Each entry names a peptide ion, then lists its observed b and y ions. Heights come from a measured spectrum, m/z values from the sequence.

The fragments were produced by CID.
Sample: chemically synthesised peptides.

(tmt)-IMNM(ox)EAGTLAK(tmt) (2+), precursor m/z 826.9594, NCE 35
343.254 585 b(1)
359.737 24 y(5)^2+
376.276 840 y(1)
447.313 548 y(2)
474.295 999 b(2)
560.397 500 y(3)
588.338 292 b(3)
590.316 37 y(9)^2+
655.836 49 y(10)^2+
661.445 183 y(4)
718.466 670 y(5)
735.373 134 b(4)
789.503 634 y(6)
864.416 366 b(5)
918.546 280 y(7)
935.453 244 b(6)
992.474 97 b(7)
1065.581 110 y(8)
1093.522 171 b(8)
1179.624 524 y(9)
1206.606 207 b(9)
1277.643 451 b(10)
1310.665 512 y(10)

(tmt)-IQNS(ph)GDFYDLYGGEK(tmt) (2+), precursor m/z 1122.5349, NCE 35
343.254 70 b(1)
376.276 470 y(1)
471.313 110 b(2)
505.318 80 y(2)
505.771 20 y(7)^2+
562.340 150 y(3)
585.356 130 b(3)
587.303 150 y(8)^2+
619.361 270 y(4)
660.837 20 y(9)^2+
718.351 60 y(10)^2+
746.862 60 y(11)^2+
752.354 60 b(4)
782.425 440 y(5)
809.376 150 b(5)
830.361 100 y(12)^2+
887.382 120 y(13)^2+
895.509 999 y(6)
924.403 509 b(6)
951.411 210 y(14)^2+
1010.536 539 y(7)
1071.471 440 b(7)
1173.599 160 y(8)
1234.534 120 b(8)
1320.667 579 y(9)
1349.561 490 b(9)
1435.694 70 y(10)
1462.645 130 b(10)
1492.716 390 y(11)
1625.709 130 b(11)
1659.714 60 y(12)
1682.730 50 b(12)
1739.752 20 b(13)
1773.757 20 y(13)
1868.794 110 b(14)
1901.816 20 y(14)

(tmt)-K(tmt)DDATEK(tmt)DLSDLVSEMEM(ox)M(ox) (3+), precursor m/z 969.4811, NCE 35
313.089 54 y(2)
409.245 163 b(3)^2+
442.131 22 y(3)
444.763 11 b(4)^2+
495.287 11 b(5)^2+
559.808 33 b(6)^2+
573.172 65 y(4)
587.428 33 b(1)
702.455 87 b(2)
738.437 65 b(7)^2+
789.246 119 y(6)
795.951 586 b(8)^2+
817.482 119 b(3)
852.493 141 b(9)^2+
888.519 65 b(4)
894.917 109 y(13)^2+
896.009 152 b(10)^2+
953.522 423 b(11)^2+
989.567 22 b(5)
1001.399 54 y(8)
1010.064 337 b(12)^2+
1045.481 87 y(16)^2+
1059.599 999 b(13)^2+
1103.115 141 b(14)^2+
1116.426 22 y(9)
1118.609 33 b(6)
1160.508 22 y(18)^2+
1167.636 489 b(15)^2+
1203.458 22 y(10)
1233.156 423 b(16)^2+
1297.677 543 b(17)^2+
1316.542 43 y(11)
1371.195 109 b(18)^2+
1590.894 11 b(8)

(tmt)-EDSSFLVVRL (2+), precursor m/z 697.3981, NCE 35
288.203 30 y(2)
359.213 140 b(1)
387.271 40 y(3)
474.240 829 b(2)
486.340 70 y(4)
518.295 40 y(9)^2+
561.272 100 b(3)
599.424 70 y(5)
631.851 999 b(9)^2+
648.304 150 b(4)
746.492 60 y(6)
795.372 390 b(5)
833.524 90 y(7)
908.456 539 b(6)
920.556 939 y(8)
1007.525 420 b(7)
1035.583 210 y(9)
1106.593 170 b(8)

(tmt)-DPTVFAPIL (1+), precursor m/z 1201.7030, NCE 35
345.197 30 b(1)
543.298 40 b(3)
642.366 190 b(4)
789.434 509 b(5)
857.513 60 y(8)
860.472 999 b(6)
957.524 50 b(7)
1070.608 280 b(8)

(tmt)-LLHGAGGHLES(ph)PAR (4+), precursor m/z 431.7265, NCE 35
175.119 170 y(1)
246.156 30 y(2)
297.202 719 b(3)^2+
316.143 370 y(8)^3+
320.129 20 y(5)^2+
324.857 330 b(8)^3+
325.713 260 b(4)^2+
335.150 20 y(9)^3+
343.209 949 y(3)
358.829 40 y(10)^3+
361.232 160 b(5)^2+
362.552 270 b(9)^3+
376.671 460 y(6)^2+
389.742 90 b(6)^2+
405.566 639 b(10)^3+
418.253 320 b(7)^2+
423.523 220 y(12)^3+
445.200 40 y(7)^2+
456.338 859 b(2)
461.232 330 b(11)^3+
473.711 370 y(8)^2+
486.782 999 b(8)^2+
493.583 110 b(12)^3+
502.221 190 y(9)^2+
510.207 160 y(4)
517.262 799 b(13)^3+
537.740 150 y(10)^2+
543.325 90 b(9)^2+
566.251 919 y(11)^2+
593.397 50 b(3)
607.846 50 b(10)^2+
634.780 40 y(12)^2+
639.250 80 y(5)
650.419 10 b(4)
691.345 140 b(11)^2+
721.456 20 b(5)
752.334 50 y(6)
835.499 60 b(7)

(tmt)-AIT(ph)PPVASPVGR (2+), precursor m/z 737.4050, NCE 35
301.207 30 b(1)
331.209 30 y(3)
343.203 20 y(7)^2+
414.291 30 b(2)
428.262 30 y(4)
515.294 20 y(5)
530.763 20 y(10)^2+
586.331 20 y(6)
595.305 20 b(3)
879.505 999 y(9)
888.479 10 b(6)
959.516 10 b(7)
1143.601 70 b(9)
1299.691 20 b(11)

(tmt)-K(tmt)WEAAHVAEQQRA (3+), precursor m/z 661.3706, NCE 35
246.156 14 y(2)
294.218 42 b(1)^2+
351.680 28 y(6)^2+
374.215 42 y(3)
387.257 83 b(2)^2+
401.214 14 y(7)^2+
451.779 555 b(3)^2+
469.744 153 y(8)^2+
487.297 500 b(4)^2+
502.273 264 y(4)
505.262 55 y(9)^2+
522.816 472 b(5)^2+
540.781 55 y(10)^2+
587.428 347 b(1)
591.345 999 b(6)^2+
605.302 83 y(11)^2+
631.316 846 y(5)
640.879 736 b(7)^2+
676.398 278 b(8)^2+
702.353 833 y(6)
740.919 389 b(9)^2+
773.507 42 b(2)
801.421 583 y(7)
804.949 83 b(10)^2+
868.978 83 b(11)^2+
902.550 125 b(3)
938.480 236 y(8)
947.028 28 b(12)^2+
973.587 125 b(4)
1009.517 111 y(9)
1044.624 250 b(5)
1080.554 139 y(10)
1181.683 14 b(6)
1209.597 28 y(11)
1395.676 28 y(12)

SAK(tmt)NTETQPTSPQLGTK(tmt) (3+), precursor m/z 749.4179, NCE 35
267.676 20 y(3)^2+
366.216 20 b(5)^2+
376.276 130 y(1)
388.247 10 y(5)^2+
430.737 50 b(6)^2+
436.774 280 y(6)^2+
477.323 130 y(2)
480.290 120 y(7)^2+
481.261 30 b(7)^2+
516.334 90 b(3)
530.814 10 y(8)^2+
534.345 500 y(3)
545.291 180 b(8)^2+
579.340 729 y(9)^2+
593.817 40 b(9)^2+
630.377 20 b(4)
643.369 70 y(10)^2+
644.341 140 b(10)^2+
647.429 220 y(4)
687.857 519 b(11)^2+
693.893 110 y(11)^2+
731.425 999 b(5)
775.488 90 y(5)
800.412 120 b(13)^2+
856.954 390 b(14)^2+
860.468 130 b(6)
865.960 10 y(14)^2+
872.540 759 y(6)
885.465 80 b(15)^2+
935.989 120 b(16)^2+
959.572 110 y(7)
961.515 90 b(7)
1060.620 20 y(8)
1089.574 519 b(8)
1157.673 360 y(9)
1287.674 40 b(10)
1374.706 140 b(11)

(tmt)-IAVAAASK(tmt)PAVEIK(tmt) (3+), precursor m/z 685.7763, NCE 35
343.254 220 b(1)
376.276 170 y(1)
414.291 240 b(2)
443.284 20 y(6)^2+
489.360 240 y(2)
513.360 270 b(3)
584.397 210 b(4)
585.884 999 b(8)^2+
618.402 200 y(3)
621.913 130 y(7)^2+
634.411 60 b(9)^2+
655.434 190 b(5)
665.429 240 y(8)^2+
669.929 130 b(10)^2+
700.948 190 y(9)^2+
717.471 120 y(4)
719.463 120 b(11)^2+
726.471 140 b(6)
736.466 190 y(10)^2+
771.985 350 y(11)^2+
783.985 420 b(12)^2+
788.508 40 y(5)
813.503 70 b(7)
821.519 350 y(12)^2+
840.527 90 b(13)^2+
857.037 470 y(13)^2+
885.561 929 y(6)
1170.761 40 b(8)
1242.819 20 y(7)
1329.851 20 y(8)
1400.888 10 y(9)

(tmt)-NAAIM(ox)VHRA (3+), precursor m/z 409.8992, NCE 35
192.111 83 y(3)^2+
241.645 83 y(4)^2+
246.156 139 y(2)
315.163 416 y(5)^2+
344.213 55 b(1)
371.705 250 y(6)^2+
383.215 666 y(3)
415.250 194 b(2)
482.283 833 y(4)
486.287 999 b(3)
491.771 166 b(7)^2+
599.371 777 b(4)
629.319 500 y(5)
742.403 55 y(6)
746.407 139 b(5)
845.475 55 b(6)

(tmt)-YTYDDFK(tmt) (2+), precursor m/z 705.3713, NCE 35
376.276 60 y(1)
393.234 140 b(1)
494.281 80 b(2)
523.344 999 y(2)
638.371 470 y(3)
657.345 60 b(3)
753.398 90 y(4)
772.371 480 b(4)
887.398 859 b(5)
916.461 90 y(5)
1017.509 210 y(6)
1034.467 50 b(6)

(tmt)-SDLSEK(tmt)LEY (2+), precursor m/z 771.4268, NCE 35
317.202 40 b(1)
432.229 340 b(2)
545.313 90 b(3)
559.827 270 b(6)^2+
616.369 370 b(7)^2+
632.345 40 b(4)
680.890 999 b(8)^2+
761.388 60 b(5)
781.466 100 y(4)
910.508 30 y(5)
997.540 110 y(6)
1110.624 250 y(7)
1225.651 40 y(8)

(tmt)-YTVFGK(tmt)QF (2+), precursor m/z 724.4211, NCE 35
393.234 330 b(1)
494.281 370 b(2)
577.852 599 b(6)^2+
593.350 480 b(3)
641.882 999 b(7)^2+
651.403 719 y(3)
708.424 480 y(4)
740.418 210 b(4)
797.440 80 b(5)
855.493 749 y(5)
954.561 310 y(6)
1055.609 629 y(7)
1154.697 30 b(6)